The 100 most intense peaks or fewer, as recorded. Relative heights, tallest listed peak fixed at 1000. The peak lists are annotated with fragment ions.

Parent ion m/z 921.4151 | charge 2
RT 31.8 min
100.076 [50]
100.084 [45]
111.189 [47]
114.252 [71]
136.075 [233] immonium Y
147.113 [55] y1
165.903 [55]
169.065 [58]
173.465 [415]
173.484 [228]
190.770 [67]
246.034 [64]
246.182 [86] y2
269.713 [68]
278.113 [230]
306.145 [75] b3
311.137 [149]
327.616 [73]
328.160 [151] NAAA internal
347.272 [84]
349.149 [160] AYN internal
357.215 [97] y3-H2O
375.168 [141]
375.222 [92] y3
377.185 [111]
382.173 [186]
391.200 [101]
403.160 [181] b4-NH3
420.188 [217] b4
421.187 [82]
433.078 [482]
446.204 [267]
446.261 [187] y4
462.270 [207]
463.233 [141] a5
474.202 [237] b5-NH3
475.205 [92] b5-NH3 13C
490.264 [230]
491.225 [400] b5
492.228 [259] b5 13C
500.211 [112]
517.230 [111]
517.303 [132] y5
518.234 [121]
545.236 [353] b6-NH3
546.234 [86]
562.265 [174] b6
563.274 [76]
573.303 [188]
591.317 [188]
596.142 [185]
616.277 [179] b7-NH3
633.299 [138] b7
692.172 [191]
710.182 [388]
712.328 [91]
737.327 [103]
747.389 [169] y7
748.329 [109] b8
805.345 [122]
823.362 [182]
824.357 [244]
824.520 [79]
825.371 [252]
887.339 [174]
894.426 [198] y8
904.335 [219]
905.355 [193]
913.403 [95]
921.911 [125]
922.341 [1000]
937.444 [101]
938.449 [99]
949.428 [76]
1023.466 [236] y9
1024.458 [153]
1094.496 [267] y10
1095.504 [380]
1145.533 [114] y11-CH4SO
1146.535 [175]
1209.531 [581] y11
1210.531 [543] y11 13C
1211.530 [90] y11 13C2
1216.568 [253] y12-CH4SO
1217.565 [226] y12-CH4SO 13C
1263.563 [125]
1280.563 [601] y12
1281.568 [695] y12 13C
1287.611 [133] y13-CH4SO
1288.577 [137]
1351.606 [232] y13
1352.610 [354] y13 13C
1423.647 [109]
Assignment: AAYNAAADAEM[Oxidation]TEAAEVK
Posterior probability: 99%
Modifications: oxidation on M11
Chemical formula: C76H120N20O31S
Mass error: +0.4 ppm
Matched intensity: 47%
Cleavages seen: 14 of 17
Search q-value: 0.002
Protein match: Nucleolar protein 58 (nop58, B6JWG8)
Taxon: Schizosaccharomyces japonicus
Neutral mass: 1840.816 Da

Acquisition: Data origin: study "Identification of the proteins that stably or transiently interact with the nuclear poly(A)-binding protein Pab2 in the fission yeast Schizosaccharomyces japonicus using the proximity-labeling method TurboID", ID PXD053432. This sample is of Schizosaccharomyces japonicus origin. For digestion, trypsin was used. The instrument in this experiment was Orbitrap Fusion; ions were fragmented by HCD.